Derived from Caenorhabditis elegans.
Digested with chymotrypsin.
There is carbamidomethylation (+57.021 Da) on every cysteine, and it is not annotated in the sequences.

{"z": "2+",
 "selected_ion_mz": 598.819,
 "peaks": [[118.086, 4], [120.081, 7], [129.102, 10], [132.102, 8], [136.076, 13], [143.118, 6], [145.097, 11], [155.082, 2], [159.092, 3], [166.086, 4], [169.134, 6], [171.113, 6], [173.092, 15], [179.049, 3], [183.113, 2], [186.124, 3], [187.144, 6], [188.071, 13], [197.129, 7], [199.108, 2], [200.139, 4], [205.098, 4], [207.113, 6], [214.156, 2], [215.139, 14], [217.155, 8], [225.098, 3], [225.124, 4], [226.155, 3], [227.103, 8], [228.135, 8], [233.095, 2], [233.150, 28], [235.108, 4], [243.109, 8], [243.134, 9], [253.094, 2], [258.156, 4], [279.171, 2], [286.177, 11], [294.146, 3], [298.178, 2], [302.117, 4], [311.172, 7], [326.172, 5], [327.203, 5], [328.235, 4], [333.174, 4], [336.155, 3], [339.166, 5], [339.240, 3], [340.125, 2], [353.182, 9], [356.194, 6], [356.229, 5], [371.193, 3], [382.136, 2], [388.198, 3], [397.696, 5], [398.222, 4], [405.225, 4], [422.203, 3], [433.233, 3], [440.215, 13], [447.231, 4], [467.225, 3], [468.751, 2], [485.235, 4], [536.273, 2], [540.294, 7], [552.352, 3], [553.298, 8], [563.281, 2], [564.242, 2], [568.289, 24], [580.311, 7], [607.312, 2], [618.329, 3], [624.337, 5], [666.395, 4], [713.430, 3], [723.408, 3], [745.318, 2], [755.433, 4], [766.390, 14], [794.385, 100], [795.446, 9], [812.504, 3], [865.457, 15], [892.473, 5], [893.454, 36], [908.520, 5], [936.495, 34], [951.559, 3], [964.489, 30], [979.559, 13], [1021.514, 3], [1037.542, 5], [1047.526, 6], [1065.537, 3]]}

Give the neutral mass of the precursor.
Applying (m/z − 1.00728) × 2 yields 1195.623 Da.

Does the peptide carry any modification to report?
None to report.

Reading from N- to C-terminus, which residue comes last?
Leucine or isoleucine, symbol L/I.

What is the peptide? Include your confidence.
* TRFYPEVATL (0.99)

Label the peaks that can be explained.
120.081 immonium F, 132.102 y1, 136.076 immonium Y, 143.118 internal-VA-CO, 145.097 internal-AT-CO, 155.082 internal-AT-H2O, 171.113 internal-VA, 173.092 internal-AT, 199.108 internal-PE-CO, 215.139 y2-H2O, 227.103 internal-PE, 233.150 y2, 258.156 b2, 286.177 y3-H2O, 326.172 internal-PEV, 333.174 b5++, 388.198 b3-NH3, 397.696 b6++, 405.225 b3, 447.231 b7++, 540.294 a4, 568.289 b4, 766.390 a6, 794.385 b6, 865.457 a7, 893.454 b7, 936.495 a8, 964.489 b8, 1037.542 a9, 1047.526 b9-H2O, 1065.537 b9

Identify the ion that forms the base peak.
m/z 794.385 is assigned as b6, that is, the first 6 residues (TRFYPE), charge 1+.

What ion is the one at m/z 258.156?
Assignment for m/z 258.156: b2, i.e. the first 2 residues (TR), charge 1+.

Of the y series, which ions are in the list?
y1 and y2.

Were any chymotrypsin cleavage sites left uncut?
After F3; 1 in total.